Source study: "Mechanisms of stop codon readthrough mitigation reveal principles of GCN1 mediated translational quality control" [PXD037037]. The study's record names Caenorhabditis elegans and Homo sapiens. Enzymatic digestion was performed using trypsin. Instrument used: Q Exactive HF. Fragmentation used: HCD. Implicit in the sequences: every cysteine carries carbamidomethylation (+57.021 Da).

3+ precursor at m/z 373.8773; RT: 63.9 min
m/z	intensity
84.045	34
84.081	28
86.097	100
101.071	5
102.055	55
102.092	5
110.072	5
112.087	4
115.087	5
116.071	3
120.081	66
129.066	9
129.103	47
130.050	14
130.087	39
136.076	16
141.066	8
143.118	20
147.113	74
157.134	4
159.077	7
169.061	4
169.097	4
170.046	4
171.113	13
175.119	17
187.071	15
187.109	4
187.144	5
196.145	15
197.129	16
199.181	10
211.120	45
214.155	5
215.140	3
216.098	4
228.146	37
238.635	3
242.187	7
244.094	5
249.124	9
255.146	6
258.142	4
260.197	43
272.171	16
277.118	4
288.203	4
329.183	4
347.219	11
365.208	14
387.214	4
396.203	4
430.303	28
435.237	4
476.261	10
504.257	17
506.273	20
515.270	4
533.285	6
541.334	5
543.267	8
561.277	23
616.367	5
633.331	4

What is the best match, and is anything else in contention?
ARFEGEGLLK
Match confidence: 99%
Could also be: -

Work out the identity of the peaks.
84.045: imm. E-H2O
84.081: imm. K-NH3
86.097: imm. L/I
102.055: imm. E
112.087: imm. R-NH3
120.081: imm. F
129.103: y1-H2O
130.087: y1-NH3
143.118: GL-CO internal
147.113: y1
159.077: EG-CO internal
169.061: EG-H2O internal
171.113: GL internal
187.071: EG internal
187.144: y3^2
211.120: b2-NH3
228.146: b2
242.187: y2-H2O
244.094: GEG internal
249.124: FE-CO internal
260.197: y2
277.118: FE internal
347.219: a3
430.303: y4
476.261: a4
504.257: b4
533.285: a5
541.334: y5-H2O
543.267: b5-H2O
561.277: b5
616.367: y6

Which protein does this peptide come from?
Myosin-4 (unc-54, P02566, Caenorhabditis elegans), residues 1382 to 1391.

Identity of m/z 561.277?
At m/z 561.277 the ion is b5, which denotes the first 5 residues (ARFEG), charge 1+.

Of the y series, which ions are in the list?
y1, y2, y3, y4 and y6.

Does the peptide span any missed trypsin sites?
The missed-cleavage count is 1, with no cut after R2.